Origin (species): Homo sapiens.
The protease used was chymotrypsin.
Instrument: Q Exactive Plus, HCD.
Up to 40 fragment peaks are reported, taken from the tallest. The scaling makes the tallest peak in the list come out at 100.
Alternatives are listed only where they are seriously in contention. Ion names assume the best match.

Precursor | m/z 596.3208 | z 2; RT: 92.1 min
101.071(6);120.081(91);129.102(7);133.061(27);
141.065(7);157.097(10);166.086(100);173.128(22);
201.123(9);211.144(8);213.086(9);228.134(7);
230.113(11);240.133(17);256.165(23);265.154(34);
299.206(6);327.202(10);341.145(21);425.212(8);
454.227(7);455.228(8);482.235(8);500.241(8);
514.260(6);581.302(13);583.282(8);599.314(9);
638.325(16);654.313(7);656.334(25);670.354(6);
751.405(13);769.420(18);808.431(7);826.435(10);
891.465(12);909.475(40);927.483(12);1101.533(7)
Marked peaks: y1 +F = 166.086, y2 +V = 265.154, b2 +VG = 157.097, b3 +V = 256.165, b4 +A = 327.202, b8 = 599.314, b9 +G = 656.334, b10 +I = 769.420, b11 +G = 826.435, b12 +T = 927.483, b8-H2O = 581.302, b9-H2O = 638.325, b10-H2O = 751.405, b12-H2O = 909.475, a2 = 129.102, a4 = 299.206, int TV-CO = 173.128, int TV = 201.123, int GVA = 228.134, imm F = 120.081
Top candidate: VGVAGSGAGIGTVF
Confidence in the match: 99%
Bonds covered: 9 of 13 | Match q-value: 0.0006 | Observed mass: 1190.627 Da | Specificity: one end was not made by the enzyme | Order not fixed by the main ion series: V1-G2, G5-A8